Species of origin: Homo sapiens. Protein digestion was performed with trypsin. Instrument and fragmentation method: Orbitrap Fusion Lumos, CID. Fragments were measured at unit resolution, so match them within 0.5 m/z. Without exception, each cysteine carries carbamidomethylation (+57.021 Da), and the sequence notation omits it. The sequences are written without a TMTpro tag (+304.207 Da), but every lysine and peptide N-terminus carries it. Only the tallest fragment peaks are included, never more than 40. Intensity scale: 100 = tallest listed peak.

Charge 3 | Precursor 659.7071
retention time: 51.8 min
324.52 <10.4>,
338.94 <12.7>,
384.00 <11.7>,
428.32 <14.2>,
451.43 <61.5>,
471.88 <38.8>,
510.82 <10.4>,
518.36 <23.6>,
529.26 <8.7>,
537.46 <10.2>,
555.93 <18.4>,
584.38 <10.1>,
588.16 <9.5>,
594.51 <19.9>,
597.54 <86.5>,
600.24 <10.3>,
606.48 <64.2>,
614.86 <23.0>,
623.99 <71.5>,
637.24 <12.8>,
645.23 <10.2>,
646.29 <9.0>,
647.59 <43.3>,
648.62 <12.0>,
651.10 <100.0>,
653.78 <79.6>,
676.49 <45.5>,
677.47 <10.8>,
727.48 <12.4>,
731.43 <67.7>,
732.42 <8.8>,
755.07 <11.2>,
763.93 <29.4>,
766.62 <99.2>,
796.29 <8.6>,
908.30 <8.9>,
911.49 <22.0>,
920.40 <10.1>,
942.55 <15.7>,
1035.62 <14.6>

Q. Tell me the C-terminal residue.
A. Residue: lysine (K).

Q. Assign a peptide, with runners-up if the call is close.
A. LGDHQSPATPAFK 99%

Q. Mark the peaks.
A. 384.00 is y4++ | 428.32 is b5++ | 451.43 is y1+ | 471.88 is b6++ | 518.36 is y7++ | 555.93 is b8++ | 597.54 is b9-H2O++ | 606.48 is b9++ | 653.78 is p-H2O+++ | 727.48 is b4+ | 755.07 is b12-H2O++ | 763.93 is b12++ | 766.62 is y4+ | 942.55 is b6+ | 1035.62 is y7+

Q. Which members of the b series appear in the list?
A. b4, b5, b6, b8, b9 and b12.

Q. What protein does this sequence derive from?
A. Gem-associated protein 5 (GEMIN5, Q8TEQ6), residues 1262 to 1274.